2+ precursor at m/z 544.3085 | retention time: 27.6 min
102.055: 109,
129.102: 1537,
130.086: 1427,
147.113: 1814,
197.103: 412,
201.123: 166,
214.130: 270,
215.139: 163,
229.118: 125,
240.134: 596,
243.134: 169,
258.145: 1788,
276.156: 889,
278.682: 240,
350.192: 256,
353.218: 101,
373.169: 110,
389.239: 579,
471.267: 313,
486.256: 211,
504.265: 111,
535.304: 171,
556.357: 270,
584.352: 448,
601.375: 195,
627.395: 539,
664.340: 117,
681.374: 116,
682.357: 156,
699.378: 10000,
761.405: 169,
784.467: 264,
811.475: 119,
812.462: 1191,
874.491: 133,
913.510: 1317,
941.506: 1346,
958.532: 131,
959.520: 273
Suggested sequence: GRLGSLDIEK, probability 0.99
Modified residues: none; Precursor error: -0.8 ppm; Bond coverage: 7 of 9; Neutral mass: 1086.602 Da
Annotated peaks: 699.378 = b7, 147.113 = y1, 258.145 = y2-H2O, 129.102 = y1-H2O, 130.086 = y1-NH3, 941.506 = b9, 913.510 = a9, 812.462 = b8, 276.156 = y2, 389.239 = y3, 584.352 = b6, 197.103 = b2-NH3, 471.267 = b5, 214.130 = b2, 556.357 = a6, 784.467 = a8, 350.192 = b7(2+), 486.256 = y4-H2O, 535.304 = prec-H2O(2+), 243.134 = int(IE), 761.405 = y7, 201.123 = int(SL), 215.139 = int(IE-CO), 682.357 = b7-NH3, 874.491 = y8, 229.118 = int(LD), 681.374 = b7-H2O, 504.265 = y4, 373.169 = int(GSLD), 102.055 = imm(E)

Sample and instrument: Experimental condition: run type: standard. The peptide ions were fragmented by HCD. Source: synthetic peptides.